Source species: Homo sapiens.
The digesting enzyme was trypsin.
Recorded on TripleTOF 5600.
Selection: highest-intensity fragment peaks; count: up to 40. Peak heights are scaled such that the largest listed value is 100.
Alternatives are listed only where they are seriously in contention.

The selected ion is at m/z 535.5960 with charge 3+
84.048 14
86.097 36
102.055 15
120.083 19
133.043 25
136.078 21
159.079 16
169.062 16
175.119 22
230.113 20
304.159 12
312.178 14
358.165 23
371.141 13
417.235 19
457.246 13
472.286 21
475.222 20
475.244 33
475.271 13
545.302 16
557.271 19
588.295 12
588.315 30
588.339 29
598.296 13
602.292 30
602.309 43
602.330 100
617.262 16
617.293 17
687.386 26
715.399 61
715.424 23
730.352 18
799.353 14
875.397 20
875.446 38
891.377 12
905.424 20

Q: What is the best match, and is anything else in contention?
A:
* SAAQVC[Carbamidomethyl]LC[Carbamidomethyl]LGQLER | 99%

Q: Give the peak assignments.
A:
175.12,y1
304.16,y2
545.30,y4
602.33,y5
715.40,y6
875.45,y7
159.08,b2
230.11,b3
457.25,b5
617.26,b6
730.35,b7
86.10,imm. L/I
102.06,imm. E
133.04,imm. C(cam)